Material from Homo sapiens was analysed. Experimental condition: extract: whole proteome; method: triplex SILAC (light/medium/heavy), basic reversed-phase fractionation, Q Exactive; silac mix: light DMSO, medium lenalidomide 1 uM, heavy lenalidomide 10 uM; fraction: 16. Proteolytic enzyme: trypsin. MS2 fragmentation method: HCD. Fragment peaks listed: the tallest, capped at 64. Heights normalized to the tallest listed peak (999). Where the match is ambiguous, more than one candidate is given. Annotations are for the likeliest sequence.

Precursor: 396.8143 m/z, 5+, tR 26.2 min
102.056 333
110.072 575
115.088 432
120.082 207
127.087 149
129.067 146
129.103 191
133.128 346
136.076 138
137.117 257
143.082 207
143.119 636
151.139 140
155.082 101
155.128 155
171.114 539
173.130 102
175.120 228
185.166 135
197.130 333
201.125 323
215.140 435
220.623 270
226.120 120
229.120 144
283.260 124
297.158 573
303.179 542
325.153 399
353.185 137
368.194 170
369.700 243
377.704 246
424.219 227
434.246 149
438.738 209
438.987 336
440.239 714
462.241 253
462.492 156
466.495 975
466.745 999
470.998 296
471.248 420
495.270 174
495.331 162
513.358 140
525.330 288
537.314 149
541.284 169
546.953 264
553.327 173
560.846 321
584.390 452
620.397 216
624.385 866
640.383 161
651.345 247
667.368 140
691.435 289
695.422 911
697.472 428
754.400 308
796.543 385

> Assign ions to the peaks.
175.12 y_1; 303.18 y_2; 440.24 y_3; 220.62 y_3(2+); 553.33 y_4; 667.37 y_5; 754.40 y_6; 377.70 y_6(2+); 434.25 y_7(2+); 546.95 y_13(3+); 229.12 b_2; 201.13 a_2; 102.06 Imm-E; 110.07 Imm-H

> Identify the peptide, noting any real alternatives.
VEINRKDEEISNLHQR, firm, 99%